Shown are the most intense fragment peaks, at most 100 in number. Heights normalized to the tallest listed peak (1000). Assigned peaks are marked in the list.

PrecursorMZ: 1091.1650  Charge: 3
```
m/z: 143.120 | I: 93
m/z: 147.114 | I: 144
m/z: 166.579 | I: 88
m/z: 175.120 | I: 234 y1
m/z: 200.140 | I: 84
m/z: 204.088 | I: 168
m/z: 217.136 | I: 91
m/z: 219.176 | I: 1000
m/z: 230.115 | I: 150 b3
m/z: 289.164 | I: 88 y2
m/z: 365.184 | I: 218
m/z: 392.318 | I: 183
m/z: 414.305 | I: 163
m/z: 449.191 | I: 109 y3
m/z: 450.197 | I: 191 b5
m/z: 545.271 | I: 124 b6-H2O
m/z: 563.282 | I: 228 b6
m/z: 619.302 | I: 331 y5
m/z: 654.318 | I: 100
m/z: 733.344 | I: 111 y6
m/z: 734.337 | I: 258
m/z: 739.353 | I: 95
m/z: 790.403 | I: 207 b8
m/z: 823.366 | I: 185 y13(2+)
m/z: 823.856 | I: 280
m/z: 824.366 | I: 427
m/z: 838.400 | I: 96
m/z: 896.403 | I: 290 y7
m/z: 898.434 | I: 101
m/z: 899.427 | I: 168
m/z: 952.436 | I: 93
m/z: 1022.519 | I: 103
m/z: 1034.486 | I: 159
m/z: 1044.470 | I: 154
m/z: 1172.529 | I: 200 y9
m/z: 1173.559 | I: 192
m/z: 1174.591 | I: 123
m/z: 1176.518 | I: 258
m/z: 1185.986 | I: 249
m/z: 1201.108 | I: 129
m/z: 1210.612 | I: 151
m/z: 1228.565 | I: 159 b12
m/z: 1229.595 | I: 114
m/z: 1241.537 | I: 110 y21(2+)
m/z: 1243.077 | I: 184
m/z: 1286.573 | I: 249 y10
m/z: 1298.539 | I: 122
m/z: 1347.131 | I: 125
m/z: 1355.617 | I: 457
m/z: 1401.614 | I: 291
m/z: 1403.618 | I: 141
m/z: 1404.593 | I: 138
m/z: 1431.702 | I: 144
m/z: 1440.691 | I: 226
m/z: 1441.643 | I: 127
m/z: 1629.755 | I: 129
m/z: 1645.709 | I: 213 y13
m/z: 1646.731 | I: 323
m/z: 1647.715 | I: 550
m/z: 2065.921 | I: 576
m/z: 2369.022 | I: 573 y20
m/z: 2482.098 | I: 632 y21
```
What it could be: {"TAGYGINILGMDPLSTPFDNEFYNGLC[+57.0215]NR, carrying a sodium ion in place of a proton (+21.982 Da) at an undetermined site": "probable"}
Protein: Complement component C9 (C9, P02748)
Protein positions: 155-183
Species: Homo sapiens

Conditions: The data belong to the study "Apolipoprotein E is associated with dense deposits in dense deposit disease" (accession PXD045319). Species sampled: Homo sapiens. Sample details: material: laser-microdissected glomeruli (FFPE kidney biopsy); clinical group: dense deposit disease. Proteins were subjected to digestion with trypsin.